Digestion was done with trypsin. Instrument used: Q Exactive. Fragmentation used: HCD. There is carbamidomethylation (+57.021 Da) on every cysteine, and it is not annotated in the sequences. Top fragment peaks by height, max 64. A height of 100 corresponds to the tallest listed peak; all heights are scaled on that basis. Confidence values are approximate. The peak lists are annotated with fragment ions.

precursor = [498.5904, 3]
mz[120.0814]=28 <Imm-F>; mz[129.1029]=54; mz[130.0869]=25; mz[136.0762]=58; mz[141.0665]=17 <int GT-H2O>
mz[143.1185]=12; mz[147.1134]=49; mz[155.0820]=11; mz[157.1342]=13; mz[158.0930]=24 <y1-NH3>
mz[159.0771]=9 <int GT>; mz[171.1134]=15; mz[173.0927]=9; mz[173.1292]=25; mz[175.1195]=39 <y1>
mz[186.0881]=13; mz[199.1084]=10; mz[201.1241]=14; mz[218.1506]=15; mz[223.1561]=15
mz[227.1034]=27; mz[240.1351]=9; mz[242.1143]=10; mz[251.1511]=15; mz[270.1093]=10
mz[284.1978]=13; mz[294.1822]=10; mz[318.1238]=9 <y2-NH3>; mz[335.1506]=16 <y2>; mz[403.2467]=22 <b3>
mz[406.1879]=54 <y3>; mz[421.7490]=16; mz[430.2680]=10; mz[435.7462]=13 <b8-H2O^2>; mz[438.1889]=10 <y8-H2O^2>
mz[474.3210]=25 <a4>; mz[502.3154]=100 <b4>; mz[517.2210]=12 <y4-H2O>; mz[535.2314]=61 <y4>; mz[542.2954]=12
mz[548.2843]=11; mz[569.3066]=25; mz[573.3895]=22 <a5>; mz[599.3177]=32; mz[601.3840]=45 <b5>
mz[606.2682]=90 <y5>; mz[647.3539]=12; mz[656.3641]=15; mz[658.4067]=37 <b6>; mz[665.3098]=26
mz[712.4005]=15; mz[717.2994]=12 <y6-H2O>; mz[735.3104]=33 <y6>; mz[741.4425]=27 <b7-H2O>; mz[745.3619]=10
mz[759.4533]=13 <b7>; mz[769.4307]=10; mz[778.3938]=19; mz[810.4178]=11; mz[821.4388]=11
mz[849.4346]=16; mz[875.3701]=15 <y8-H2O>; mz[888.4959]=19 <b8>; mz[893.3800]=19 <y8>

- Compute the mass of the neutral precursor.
  Take the m/z, subtract 1.00728, multiply what remains by 3, and you get 1492.749 Da.

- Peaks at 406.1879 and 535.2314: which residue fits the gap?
  Taking the difference yields 129.0435, in agreement with glutamate (E), residue mass 129.0426.

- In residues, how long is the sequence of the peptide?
  Its length is 13 residues.

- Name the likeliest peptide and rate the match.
  * RVFVVGTEAEACR (prob. 99%)

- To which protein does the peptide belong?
  Splicing factor, arginine/serine-rich 19 (SCAF1, Q9H7N4), residues 351 to 363.

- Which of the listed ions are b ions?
  b3, b4, b5, b6, b7 and b8.

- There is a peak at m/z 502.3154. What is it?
  The signal at m/z 502.3154 corresponds to b4, namely the first 4 residues (RVFV), charge 1+.